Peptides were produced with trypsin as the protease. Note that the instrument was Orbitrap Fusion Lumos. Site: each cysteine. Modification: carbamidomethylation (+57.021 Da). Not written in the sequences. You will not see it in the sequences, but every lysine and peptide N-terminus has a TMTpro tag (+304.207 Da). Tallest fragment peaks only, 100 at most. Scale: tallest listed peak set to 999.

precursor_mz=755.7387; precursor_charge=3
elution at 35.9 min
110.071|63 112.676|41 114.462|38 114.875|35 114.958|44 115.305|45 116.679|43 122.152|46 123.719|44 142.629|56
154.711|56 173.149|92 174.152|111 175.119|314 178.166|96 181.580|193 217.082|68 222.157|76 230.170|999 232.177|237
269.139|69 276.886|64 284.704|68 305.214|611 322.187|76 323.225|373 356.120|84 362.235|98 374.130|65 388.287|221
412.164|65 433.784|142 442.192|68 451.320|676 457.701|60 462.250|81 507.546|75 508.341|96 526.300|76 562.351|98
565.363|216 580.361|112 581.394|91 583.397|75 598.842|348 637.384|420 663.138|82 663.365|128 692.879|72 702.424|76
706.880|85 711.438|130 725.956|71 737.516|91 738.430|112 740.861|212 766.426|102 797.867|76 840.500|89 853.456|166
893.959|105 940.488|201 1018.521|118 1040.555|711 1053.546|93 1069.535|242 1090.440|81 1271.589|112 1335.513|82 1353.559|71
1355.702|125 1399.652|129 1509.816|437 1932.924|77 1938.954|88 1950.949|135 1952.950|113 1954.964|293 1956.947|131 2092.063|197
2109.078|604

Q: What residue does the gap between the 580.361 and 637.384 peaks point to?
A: The observed gap, 57.023, agrees with the residue mass of glycine (G), 57.021.

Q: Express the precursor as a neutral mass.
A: In daltons, 2264.194, from (m/z − 1.00728) × 3.

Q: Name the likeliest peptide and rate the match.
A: KEQSDESSEGEK - 0.99

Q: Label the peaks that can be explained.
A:
y(1) +K	451.320
y(2) +E	580.361
y(3) +G	637.384
y(4) +E	766.426
y(5) +S	853.456
y(6) +S	940.488
y(7) +E	1069.535
y(9) +SD	1271.589
y(10) +Q	1399.652
b(1) +K	737.516
b(2) 2+ +E	433.784
b(5) 2+ +QSD	598.842
b(6) 2+ +E	663.365
b(7) 2+ +S	706.880
y(2)-H2O	562.351
tag ion	305.214

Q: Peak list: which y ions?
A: y1, y2, y3, y4, y5, y6, y7, y9 and y10.

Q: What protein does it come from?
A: Transcriptional regulator ATRX (Atrx, Q61687), residues 950 to 961.

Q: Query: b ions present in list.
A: b1, b2, b5, b6 and b7.

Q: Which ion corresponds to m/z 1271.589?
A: Peak m/z 1271.589 -> y(9): the last 9 residues (SDESSEGEK), charge 1+.